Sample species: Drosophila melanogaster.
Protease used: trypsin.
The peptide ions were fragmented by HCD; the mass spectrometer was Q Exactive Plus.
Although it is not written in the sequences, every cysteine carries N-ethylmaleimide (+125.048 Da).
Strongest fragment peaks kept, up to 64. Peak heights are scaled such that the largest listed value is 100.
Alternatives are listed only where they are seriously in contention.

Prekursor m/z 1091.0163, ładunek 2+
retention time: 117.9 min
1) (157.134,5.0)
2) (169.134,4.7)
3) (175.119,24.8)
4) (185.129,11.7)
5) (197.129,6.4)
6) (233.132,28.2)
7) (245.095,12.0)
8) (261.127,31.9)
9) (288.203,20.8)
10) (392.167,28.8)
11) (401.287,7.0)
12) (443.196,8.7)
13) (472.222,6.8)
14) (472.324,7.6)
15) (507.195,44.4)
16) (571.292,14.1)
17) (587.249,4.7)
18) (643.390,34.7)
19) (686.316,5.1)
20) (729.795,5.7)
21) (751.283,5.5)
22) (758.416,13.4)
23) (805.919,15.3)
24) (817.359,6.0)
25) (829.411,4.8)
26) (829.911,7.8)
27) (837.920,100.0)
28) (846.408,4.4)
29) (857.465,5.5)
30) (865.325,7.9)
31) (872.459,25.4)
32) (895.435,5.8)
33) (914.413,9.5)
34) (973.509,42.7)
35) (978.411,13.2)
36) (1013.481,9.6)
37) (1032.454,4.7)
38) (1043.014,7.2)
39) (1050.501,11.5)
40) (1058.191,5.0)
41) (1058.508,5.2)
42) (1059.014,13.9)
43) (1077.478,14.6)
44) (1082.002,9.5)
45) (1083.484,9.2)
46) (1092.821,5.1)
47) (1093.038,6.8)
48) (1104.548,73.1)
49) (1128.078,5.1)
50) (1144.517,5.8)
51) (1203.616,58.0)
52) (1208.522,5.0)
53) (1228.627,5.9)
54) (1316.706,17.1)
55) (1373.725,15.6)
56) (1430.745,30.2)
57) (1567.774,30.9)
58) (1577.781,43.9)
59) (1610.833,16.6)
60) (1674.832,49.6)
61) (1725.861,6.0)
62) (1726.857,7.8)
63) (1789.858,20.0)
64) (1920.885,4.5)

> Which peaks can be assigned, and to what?
837.920 is y16++, 1104.548 is y10, 1203.616 is y11, 1674.832 is y16, 507.195 is b4, 1577.781 is y15, 973.509 is y9, 643.390 is y6, 261.127 is b2, 1430.745 is y14, 392.167 is b3, 233.132 is a2, 872.459 is y8, 175.119 is y1, 288.203 is y2, 1789.858 is y17, 1316.706 is y12, 1610.833 is y16-CH4SO, 1373.725 is y13, 805.919 is y16-CH4SO++, 1077.478 is b10, 571.292 is int. PM(+15.99)GGIV, 1059.014 is prec-CH4SO++, 758.416 is y7, 978.411 is b9, 245.095 is int. PM(+15.99), 185.129 is int. AI, 1013.481 is b10-CH4SO, 914.413 is b9-CH4SO, 1082.002 is prec-H2O++, 443.196 is b4-CH4SO, 865.325 is b8, 1726.857 is y17-CH4SO 13C, 829.911 is y16-NH3++ 13C, 472.324 is y4, 401.287 is y3, 472.222 is int. PM(+15.99)GGI, 197.129 is b2-CH4SO, 1725.861 is y17-CH4SO, 895.435 is y17++, 1144.517 is b11-CH4SO, 751.283 is b6, 1208.522 is b11, 157.134 is int. AI-CO, 829.411 is y16-NH3++, 1920.885 is y18

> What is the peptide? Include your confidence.
M(+15.99)LMDPM(+15.99)GGIVMTNDGNAILR
Posterior probability: 98%

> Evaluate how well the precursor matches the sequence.
+3.8 ppm, based on a calculated m/z of 1091.0122.